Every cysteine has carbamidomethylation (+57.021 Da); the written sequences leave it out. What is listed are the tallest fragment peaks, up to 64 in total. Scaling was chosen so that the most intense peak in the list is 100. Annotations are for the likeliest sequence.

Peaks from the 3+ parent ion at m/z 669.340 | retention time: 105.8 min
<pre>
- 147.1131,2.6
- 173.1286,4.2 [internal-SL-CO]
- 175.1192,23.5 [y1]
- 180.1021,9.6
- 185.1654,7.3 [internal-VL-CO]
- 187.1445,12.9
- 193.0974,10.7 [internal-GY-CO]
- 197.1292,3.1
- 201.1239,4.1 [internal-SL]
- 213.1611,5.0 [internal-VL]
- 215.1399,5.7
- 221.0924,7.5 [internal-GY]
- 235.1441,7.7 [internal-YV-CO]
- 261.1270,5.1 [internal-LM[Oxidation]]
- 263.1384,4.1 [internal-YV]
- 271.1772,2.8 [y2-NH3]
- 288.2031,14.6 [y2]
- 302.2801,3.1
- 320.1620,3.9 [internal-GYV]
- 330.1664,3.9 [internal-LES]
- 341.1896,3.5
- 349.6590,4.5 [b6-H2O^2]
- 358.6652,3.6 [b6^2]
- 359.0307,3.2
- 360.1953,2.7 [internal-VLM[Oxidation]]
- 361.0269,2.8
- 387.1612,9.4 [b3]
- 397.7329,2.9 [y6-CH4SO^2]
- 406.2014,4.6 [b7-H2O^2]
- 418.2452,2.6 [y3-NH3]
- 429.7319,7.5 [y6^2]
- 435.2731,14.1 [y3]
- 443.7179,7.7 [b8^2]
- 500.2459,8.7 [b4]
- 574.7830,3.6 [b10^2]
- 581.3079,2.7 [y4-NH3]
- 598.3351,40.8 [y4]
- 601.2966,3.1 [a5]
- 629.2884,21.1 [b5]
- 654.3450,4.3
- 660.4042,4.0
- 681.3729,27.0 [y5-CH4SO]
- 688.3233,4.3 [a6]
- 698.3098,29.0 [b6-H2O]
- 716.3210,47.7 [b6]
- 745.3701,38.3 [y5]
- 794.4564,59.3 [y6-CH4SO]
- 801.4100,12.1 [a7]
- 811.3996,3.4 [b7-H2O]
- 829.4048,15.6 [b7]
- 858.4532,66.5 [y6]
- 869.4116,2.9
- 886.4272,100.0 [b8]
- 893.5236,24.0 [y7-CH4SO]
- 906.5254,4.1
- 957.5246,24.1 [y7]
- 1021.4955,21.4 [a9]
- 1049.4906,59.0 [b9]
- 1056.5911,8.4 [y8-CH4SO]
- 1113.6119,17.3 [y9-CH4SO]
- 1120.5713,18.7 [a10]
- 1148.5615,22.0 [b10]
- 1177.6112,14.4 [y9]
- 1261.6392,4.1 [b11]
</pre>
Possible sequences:
  RDDLESLGYVLM[Oxidation]YFIR (very strong, 99%)
Modified residues: oxidation on M12 | Elemental formula: C91H140N22O27S | Calculated mass: 2004.9979 Da | Explained intensity: 93% | Bond coverage: 13 of 15 | From protein: Casein kinase I (CK, D7FMN1) | Position in protein: 297-312 | Precursor neutral mass: 2004.998 Da

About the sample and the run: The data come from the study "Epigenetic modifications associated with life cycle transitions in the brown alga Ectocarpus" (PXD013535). Species: Ectocarpus siliculosus. The study surveys histone post-translational modifications in the brown alga Ectocarpus by mass spectrometry of gel-purified histones. It combines this census with ChIP-seq and RNA-seq of sporophyte and gametophyte generations to relate histone marks to generation-biased gene expression. The deposited runs are identification runs. Proteins were digested with trypsin. Instrument used: Q Exactive HF-X. Fragmentation used: HCD.